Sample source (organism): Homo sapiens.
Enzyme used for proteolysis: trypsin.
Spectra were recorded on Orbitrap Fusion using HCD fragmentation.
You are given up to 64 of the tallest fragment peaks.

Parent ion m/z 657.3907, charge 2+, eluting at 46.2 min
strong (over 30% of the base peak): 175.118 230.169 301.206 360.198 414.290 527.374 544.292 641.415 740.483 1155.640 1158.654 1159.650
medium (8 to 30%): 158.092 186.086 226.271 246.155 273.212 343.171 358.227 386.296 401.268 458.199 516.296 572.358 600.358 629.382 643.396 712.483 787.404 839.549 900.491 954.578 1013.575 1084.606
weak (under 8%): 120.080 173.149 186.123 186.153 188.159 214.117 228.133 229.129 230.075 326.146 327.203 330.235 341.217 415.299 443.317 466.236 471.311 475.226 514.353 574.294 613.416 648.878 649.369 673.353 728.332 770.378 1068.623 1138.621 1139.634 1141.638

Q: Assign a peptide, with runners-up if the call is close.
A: [+229.1629]-ALLNVVDNAR
Match probability: 99%

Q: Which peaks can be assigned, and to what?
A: y_1 at 175.118, y_2 at 246.155, y_3 at 360.198, y_4 at 475.226, y_5 at 574.294, y_6 at 673.353, y_7 at 787.404, y_8 at 900.491, y_9 at 1013.575, b_1 at 301.206, b_2 at 414.290, b_3 at 527.374, b_4 at 641.415, b_5 at 740.483, b_6 at 839.549, b_7 at 954.578, b_8 at 1068.623, y_1-NH3 at 158.092, y_2-NH3 at 229.129, y_3-NH3 at 343.171, y_4-NH3 at 458.199, y_7-NH3 at 770.378, a_1 at 273.212, a_2 at 386.296, precursor-NH3 2+ at 648.878, int(NA) at 186.086, int(NV-CO) at 186.123, int(NV) at 214.117, int(LN) at 228.133, int(DN) at 230.075, int(LNV) at 327.203, int(LLN) at 341.217, cleaved tag at 230.169

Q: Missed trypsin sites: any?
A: None were missed.

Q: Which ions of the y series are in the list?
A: y1, y2, y3, y4, y5, y6, y7, y8 and y9.

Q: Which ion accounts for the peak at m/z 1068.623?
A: Assignment for m/z 1068.623: b_8, i.e. the first 8 residues (ALLNVVDN), charge 1+.